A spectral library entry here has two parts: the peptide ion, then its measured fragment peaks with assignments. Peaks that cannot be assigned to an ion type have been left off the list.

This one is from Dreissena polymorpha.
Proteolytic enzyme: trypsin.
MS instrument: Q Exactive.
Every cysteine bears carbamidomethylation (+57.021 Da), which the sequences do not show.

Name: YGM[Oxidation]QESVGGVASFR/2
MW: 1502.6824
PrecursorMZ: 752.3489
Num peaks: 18
136.076 19 Imm-Y
175.119 33 y1
205.065 8 int GM[Oxidation]
221.092 10 b2
258.109 9 int QE
276.100 10 int M[Oxidation]Q
322.187 8 y2
333.122 8 int GM[Oxidation]Q
368.126 22 b3
409.220 15 y3
480.254 21 y4
636.349 14 y6
693.368 100 y7
792.433 31 y8
879.468 81 y9
1008.511 40 y10
1119.535 17 y11-NH3
1136.568 36 y11
Chance of being right: 99%

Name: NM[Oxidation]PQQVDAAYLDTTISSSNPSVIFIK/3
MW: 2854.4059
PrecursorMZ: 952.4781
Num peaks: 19
226.119 17 int PQ
245.096 18 int M[Oxidation]P
260.198 18 y2
262.085 45 b2
354.177 28 int PQQ
392.183 18 int YLD
407.266 33 y3
453.247 17 int PQQV
520.351 36 y4
714.321 25 b6
803.513 51 y7
900.396 18 b8
917.549 21 y8
971.429 67 b9
1004.586 27 y9
1091.615 44 y10
1134.486 33 b10
1178.645 100 y11
1291.734 29 y12
Chance of being right: 99%

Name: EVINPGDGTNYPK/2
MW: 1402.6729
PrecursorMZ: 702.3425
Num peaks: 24
102.056 9 a1
129.102 39 y1-H2O
130.086 4 y1-NH3
136.075 12 Imm-Y
147.113 14 y1
200.139 12 int IN-CO
201.123 77 a2
211.108 16 b2-H2O
228.134 29 int IN
229.118 71 b2
244.165 30 y2
270.107 4 int PGD
324.192 11 b3-H2O
342.203 10 b3
407.232 4 y3
474.724 35 y9++
521.272 4 y4
679.335 18 y6
794.362 9 y7
851.386 20 y8
930.431 4 y9-H2O
931.424 13 y9-NH3
948.443 100 y9
1062.484 19 y10
Chance of being right: 99%

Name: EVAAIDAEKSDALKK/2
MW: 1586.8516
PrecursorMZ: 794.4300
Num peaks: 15
129.103 100 y1-H2O
130.086 11 y1-NH3
147.113 46 y1
201.123 65 a2
229.117 20 b2
242.150 10 int VAA
275.207 15 y2
282.144 39 b3-H2O
300.154 54 b3
353.179 13 b4-H2O
371.192 36 b4
459.330 16 y4
1104.590 65 y10
1217.665 15 y11
1288.730 14 y12
Chance of being right: 99%

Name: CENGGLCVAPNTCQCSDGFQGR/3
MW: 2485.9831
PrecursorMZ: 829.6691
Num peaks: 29
175.119 21 y1
212.103 24 int PN
229.093 7 int NGG
232.140 30 y2
260.108 13 int CV
262.085 7 a2
290.081 8 b2
313.151 24 int PNT
360.198 20 y3
404.122 9 b3
518.161 8 b5
564.289 100 y5
614.227 15 b6-NH3
631.250 8 b6
679.318 19 y6
754.808 18 y13-H2O++
755.300 23 y13-NH3++
763.808 28 y13++
766.348 51 y7
791.278 8 b7
799.329 7 y14++
926.377 48 y8
1037.408 25 y9-NH3
1054.445 35 y9
1214.468 32 y10
1315.520 22 y11
1429.557 8 y12
1509.594 16 y13-NH3
1526.625 37 y13
Chance of being right: 99%

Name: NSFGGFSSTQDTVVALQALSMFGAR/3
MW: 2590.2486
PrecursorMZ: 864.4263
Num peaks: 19
185.128 13 int AL
202.083 17 b2
242.150 19 int LQ
303.177 27 y3
313.188 22 int ALQ
349.150 22 b3
450.246 32 y4
581.287 37 y5
593.241 13 b6-NH3
668.318 97 y6
781.404 90 y7
852.441 100 y8
963.481 21 y9-NH3
980.499 96 y9
1093.589 53 y10
1164.621 53 y11
1211.495 28 b12-H2O
1229.504 16 b12
1263.684 46 y12
Chance of being right: 99%